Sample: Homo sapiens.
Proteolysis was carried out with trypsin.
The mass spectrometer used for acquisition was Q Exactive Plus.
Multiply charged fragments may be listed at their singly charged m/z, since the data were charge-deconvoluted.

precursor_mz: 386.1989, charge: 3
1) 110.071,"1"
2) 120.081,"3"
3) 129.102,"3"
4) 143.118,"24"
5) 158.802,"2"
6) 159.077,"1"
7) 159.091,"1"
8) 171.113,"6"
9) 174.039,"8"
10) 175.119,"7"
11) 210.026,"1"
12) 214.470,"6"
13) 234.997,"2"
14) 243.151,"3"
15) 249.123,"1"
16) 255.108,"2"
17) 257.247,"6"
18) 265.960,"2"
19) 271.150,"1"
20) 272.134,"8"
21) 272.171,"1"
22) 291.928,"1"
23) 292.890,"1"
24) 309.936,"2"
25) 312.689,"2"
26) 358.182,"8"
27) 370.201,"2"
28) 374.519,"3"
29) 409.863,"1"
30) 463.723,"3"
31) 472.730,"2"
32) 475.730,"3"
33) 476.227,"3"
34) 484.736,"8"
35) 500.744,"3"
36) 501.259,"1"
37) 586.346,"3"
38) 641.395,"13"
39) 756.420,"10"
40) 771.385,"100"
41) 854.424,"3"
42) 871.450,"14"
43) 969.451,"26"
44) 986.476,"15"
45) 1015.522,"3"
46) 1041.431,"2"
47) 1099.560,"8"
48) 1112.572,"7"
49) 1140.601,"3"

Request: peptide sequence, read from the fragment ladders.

The precursor sits at m/z 386.1989 with charge 3+, so the neutral mass is 1155.575 Da.

With water plus a proton (19.018) as the starting point, the y ladder from the C-terminus reads:
y1 175.119: +156.101 = R
y? 641.395: +466.276 = an unassigned stretch
y? 756.420: +115.025 = D
y? 871.450: +115.030 = D
y? 986.476: +115.026 = D
y? 1099.560: +113.084 = L/I
What is left from the last y ion to MH+: 57.02 = G

Sequence with mass gaps: GLDDD[466.276]R. L = Leu or Ile.

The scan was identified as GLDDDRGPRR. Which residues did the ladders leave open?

466.276 = RGPR (calculated 466.276)
Whole peptide: calculated 1155.574 Da, measured 1155.575.

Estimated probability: 0.99
Annotated peaks: 143.118 [a2]; 171.113 [b2]; 175.119 [y1]; 243.151 [y4++]; 272.134 [int(DR)]; 312.689 [y5-NH3++]; 370.201 [y6-NH3++]; 484.736 [y8-H2O++]; 641.395 [y5]; 756.420 [y6]; 854.424 [y7-NH3]; 871.450 [y7]; 969.451 [y8-NH3]; 986.476 [y8]; 1099.560 [y9]